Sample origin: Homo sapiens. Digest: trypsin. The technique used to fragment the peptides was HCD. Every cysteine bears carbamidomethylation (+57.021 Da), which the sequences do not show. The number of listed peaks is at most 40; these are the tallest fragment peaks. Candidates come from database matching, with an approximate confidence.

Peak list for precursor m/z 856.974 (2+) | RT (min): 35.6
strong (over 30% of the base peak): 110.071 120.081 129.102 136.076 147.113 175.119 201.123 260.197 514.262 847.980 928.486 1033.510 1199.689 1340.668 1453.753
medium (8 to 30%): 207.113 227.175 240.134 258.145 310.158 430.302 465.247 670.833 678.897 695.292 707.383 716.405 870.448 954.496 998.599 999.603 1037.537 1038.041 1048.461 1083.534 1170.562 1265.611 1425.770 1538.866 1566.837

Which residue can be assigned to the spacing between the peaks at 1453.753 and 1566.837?
The gap comes to 113.084. The residue that fits is leucine or isoleucine (L/I), residue mass 113.084.

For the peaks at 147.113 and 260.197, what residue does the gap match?
The residue mass of leucine or isoleucine (L/I) is 113.084, which matches the gap of 113.084.

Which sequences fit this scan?
ERLDPETLESLGLIK
Estimated confidence: 99%

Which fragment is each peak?
| m/z | ion |
|---|---|
| 147.113 | y1 |
| 260.197 | y2 |
| 430.302 | y4 |
| 1199.689 | y11 |
| 514.262 | b4 |
| 954.496 | b8 |
| 1083.534 | b9 |
| 1170.562 | b10 |
| 1340.668 | b12 |
| 670.833 | b12^2+ |
| 1453.753 | b13 |
| 1566.837 | b14 |
| 129.102 | y1-H2O |
| 240.134 | internal SLG-H2O |
| 258.145 | internal SLG |

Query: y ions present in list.
y1, y2, y4 and y11.

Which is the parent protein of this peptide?
THO complex subunit 2 (THOC2, Q8NI27), residues 125 to 139.

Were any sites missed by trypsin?
1 altogether: after R2.